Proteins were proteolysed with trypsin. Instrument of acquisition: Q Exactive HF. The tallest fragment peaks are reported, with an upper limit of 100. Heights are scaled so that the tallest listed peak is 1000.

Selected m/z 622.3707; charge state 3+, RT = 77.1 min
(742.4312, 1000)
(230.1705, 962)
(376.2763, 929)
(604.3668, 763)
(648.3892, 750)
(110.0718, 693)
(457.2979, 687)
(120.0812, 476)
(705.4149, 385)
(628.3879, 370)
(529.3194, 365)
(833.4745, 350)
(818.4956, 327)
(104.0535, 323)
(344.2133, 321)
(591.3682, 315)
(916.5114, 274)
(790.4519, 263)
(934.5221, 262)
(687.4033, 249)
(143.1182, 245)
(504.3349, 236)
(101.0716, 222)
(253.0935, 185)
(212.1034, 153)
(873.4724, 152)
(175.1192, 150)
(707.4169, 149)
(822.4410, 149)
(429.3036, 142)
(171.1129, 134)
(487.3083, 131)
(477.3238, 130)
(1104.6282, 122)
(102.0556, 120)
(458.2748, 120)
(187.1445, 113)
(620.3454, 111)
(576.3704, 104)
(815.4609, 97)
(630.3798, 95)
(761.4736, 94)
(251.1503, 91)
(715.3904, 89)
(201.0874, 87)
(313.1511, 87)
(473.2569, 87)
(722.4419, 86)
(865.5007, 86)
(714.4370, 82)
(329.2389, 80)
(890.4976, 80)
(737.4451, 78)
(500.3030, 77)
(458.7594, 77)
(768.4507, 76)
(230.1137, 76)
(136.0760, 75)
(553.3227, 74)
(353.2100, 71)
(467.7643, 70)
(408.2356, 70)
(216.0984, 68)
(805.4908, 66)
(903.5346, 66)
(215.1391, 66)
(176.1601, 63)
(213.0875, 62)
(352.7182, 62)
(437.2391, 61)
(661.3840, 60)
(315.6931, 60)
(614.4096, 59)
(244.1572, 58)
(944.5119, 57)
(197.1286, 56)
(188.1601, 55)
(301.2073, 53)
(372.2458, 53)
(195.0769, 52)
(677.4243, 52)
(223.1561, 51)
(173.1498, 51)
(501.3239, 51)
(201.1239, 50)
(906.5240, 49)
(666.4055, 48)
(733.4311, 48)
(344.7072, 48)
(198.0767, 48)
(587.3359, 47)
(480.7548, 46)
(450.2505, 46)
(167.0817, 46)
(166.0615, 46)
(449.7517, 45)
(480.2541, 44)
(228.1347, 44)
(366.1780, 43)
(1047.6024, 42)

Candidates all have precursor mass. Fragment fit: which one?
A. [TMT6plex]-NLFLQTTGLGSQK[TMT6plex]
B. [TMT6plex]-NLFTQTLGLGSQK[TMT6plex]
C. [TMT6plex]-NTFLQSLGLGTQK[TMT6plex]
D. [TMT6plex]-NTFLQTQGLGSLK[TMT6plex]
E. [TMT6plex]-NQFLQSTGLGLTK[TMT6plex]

Choice B ([TMT6plex]-NLFTQTLGLGSQK[TMT6plex]).

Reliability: high
Ion assignments:
y1	376.28
y2	504.33
y3	591.37
y4	648.39
y5	761.47
y6	818.50
b1	344.21
b2	457.30
b3	604.37
b4	705.41
b5	833.47
b6	934.52
b7	1047.60
b8	1104.63
y2-NH3	487.31
y2-NH3 2+	244.16
y4-H2O	630.38
y4-H2O 2+	315.69
b3-NH3	587.34
b4-H2O	687.40
b5-H2O	815.46
b6-H2O	916.51
a2	429.30
a3	576.37
a4	677.42
a6	906.52
internal-LG-CO	143.12
internal-LG	171.11
internal-TL-CO	187.14
internal-TL-H2O	197.13
internal-TQ-H2O	212.10
internal-TL	215.14
internal-SQ	216.10
internal-GLG	228.13
internal-TQ	230.11
imm Q	101.07
imm F	120.08
whole tag	230.17